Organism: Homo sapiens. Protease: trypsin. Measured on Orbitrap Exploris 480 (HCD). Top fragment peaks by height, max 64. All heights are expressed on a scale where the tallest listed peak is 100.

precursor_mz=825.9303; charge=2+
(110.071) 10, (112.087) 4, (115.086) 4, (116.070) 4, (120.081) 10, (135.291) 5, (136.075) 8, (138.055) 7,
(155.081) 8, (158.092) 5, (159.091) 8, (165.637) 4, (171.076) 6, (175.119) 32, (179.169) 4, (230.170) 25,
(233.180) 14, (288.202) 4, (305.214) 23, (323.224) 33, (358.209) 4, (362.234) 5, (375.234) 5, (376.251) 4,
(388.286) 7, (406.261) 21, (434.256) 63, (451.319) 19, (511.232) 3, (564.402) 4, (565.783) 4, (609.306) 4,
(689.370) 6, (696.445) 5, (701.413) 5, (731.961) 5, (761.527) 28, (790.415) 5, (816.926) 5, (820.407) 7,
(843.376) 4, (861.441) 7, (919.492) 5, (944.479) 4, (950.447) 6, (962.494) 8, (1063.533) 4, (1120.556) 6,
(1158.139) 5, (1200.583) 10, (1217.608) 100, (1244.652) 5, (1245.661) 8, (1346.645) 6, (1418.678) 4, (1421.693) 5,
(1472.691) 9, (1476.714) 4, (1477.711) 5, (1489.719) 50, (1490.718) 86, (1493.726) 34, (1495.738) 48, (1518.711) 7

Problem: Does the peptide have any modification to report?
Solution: Yes. Mods: a TMTpro tag on the N-terminus and carbamidomethylation on C5.

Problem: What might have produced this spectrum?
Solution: [TMTpro]-EPGLC[Carbamidomethyl]TWQSLR [very high]

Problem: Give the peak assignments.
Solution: 112.087 imm. R-NH3; 158.092 y_1-NH3; 159.091 imm. W; 175.119 y_1; 288.202 y_2; 305.214 intact tag; 358.209 y_3-NH3; 375.234 y_3; 406.261 a_1; 434.256 b_1; 609.306 y_10^2; 689.370 y_5; 701.413 b_4; 790.415 y_6; 816.926 p-H2O^2; 861.441 b_5; 944.479 b_6-H2O; 950.447 y_7; 962.494 b_6; 1063.533 y_8; 1120.556 y_9; 1200.583 y_10-NH3; 1217.608 y_10; 1346.645 b_9-NH3

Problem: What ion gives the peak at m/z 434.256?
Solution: m/z 434.256 is b_1: the first residue (E), charge 1+.